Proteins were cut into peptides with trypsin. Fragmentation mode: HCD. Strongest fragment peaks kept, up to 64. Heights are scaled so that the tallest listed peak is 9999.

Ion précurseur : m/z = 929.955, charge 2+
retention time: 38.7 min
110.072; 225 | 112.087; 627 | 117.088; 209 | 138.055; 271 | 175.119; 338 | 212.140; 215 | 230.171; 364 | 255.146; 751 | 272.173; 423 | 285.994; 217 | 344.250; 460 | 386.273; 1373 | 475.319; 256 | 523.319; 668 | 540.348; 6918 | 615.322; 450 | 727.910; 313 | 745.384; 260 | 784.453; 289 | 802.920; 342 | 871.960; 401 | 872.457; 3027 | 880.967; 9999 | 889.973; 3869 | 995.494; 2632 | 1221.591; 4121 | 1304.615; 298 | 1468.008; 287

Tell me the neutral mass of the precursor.
Computed: 1857.895 Da. Method: (m/z − 1.00728) × 2.

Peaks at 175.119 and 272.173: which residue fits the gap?
Taking the difference yields 97.054, in agreement with proline (P), residue mass 97.053.

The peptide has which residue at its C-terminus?
Residue: arginine (R).

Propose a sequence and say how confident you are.
[TMT6plex]-RAT[Phospho]PEPGPESGQAPR - 99%

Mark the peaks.
880.967 is parent-H3PO4²⁺ | 540.348 is b3-H3PO4 | 1221.591 is y12 | 995.494 is y10 | 386.273 is b1 | 255.146 is y2-NH3 | 112.087 is immonium R-NH3 | 615.322 is y6 | 272.173 is y2 | 230.171 is whole tag | 175.119 is y1 | 745.384 is b13-H3PO4²⁺

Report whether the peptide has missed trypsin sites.
1 in total, after R1.

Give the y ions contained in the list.
y1, y2, y6, y10 and y12.

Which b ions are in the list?
b1.

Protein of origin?
C2 calcium-dependent domain-containing protein 4C (C2cd4c, Q5HZI2), residues 280 to 294.